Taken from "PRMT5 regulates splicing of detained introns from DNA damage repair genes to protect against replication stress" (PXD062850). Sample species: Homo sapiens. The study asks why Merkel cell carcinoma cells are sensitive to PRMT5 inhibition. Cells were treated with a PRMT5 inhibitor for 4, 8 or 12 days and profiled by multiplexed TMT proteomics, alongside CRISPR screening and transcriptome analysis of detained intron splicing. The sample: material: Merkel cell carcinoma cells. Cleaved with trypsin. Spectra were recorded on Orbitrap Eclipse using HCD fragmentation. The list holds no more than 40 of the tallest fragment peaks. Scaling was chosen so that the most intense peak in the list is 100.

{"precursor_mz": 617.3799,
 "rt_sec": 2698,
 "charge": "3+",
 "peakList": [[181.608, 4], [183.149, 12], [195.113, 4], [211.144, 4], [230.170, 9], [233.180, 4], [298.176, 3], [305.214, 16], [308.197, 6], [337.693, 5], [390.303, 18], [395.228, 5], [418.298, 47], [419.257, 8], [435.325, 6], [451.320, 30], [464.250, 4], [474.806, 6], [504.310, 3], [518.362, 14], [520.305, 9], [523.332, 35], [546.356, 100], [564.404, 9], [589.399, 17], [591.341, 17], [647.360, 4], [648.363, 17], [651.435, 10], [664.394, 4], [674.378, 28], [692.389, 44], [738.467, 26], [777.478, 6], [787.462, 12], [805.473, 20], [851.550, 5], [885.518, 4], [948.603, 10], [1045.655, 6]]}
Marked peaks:
b4 692.389
y7 2+ 523.332
y1 451.320
b4-H2O 674.378
y4 738.467
b5 805.473
b3 591.341
cleaved tag 305.214
IP-CO internal 183.149
b5-H2O 787.462
y6 948.603
y3 651.435
b2 520.305
y2 564.404
b1 419.257
a5 777.478
y7 1045.655
IPP internal 308.197
y6 2+ 474.806
y5 851.550
PPIS internal 395.228
a4 664.394
IP internal 211.144
PP internal 195.113
PIS internal 298.176
Best hit: [+304.2071]-NTATIPPISSLK[+304.2071]
Match confidence: 0.99
Close rivals: none
Modifications: a TMTpro tag on the N-terminus and a TMTpro tag on K12 | Precursor mass error: +0.5 ppm | Matched intensity: 57% | Protein match: Protein MMS22-like (MMS22L, Q6ZRQ5) | Position in protein: 1055-1066 | Organism: Homo sapiens